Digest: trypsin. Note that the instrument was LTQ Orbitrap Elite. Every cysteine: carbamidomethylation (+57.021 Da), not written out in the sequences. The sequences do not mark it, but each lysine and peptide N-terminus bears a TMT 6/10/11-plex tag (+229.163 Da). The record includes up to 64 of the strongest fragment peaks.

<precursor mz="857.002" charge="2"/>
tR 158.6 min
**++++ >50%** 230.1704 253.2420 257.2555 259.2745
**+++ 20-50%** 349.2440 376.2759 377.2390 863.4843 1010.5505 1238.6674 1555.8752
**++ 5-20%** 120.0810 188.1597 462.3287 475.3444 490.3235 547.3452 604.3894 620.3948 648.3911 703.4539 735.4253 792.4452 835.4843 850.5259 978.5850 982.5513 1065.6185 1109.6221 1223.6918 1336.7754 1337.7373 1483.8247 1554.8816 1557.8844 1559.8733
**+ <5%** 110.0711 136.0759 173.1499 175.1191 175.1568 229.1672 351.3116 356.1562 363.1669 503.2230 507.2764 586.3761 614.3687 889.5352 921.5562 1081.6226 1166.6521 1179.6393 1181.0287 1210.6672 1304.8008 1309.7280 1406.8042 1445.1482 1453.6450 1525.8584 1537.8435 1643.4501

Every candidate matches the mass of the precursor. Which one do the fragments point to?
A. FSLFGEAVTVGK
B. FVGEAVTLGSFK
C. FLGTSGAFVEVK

C
Matches (b and y ions) = 4 for A, 4 for B and 22 for C.

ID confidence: 0.99
Peak identities: 230.1704 = tag ion, 377.2390 = b1, 1010.5505 = b8, 863.4843 = b7, 376.2759 = y1, 1238.6674 = b10, 349.2440 = a1, 490.3235 = b2, 604.3894 = y3, 475.3444 = y2, 1109.6221 = b9, 792.4452 = b6, 982.5513 = a8, 547.3452 = b3, 703.4539 = y4, 850.5259 = y5, 1065.6185 = y8, 1337.7373 = b11, 462.3287 = a2, 620.3948 = a4, 978.5850 = y7, 1223.6918 = y10, 648.3911 = b4, 735.4253 = b5, 835.4843 = a7, 1336.7754 = y11, 120.0810 = imm(F), 1166.6521 = y9, 921.5562 = y6, 586.3761 = y3-H2O, 1210.6672 = a10, 363.1669 = internal SGAF, 1081.6226 = a9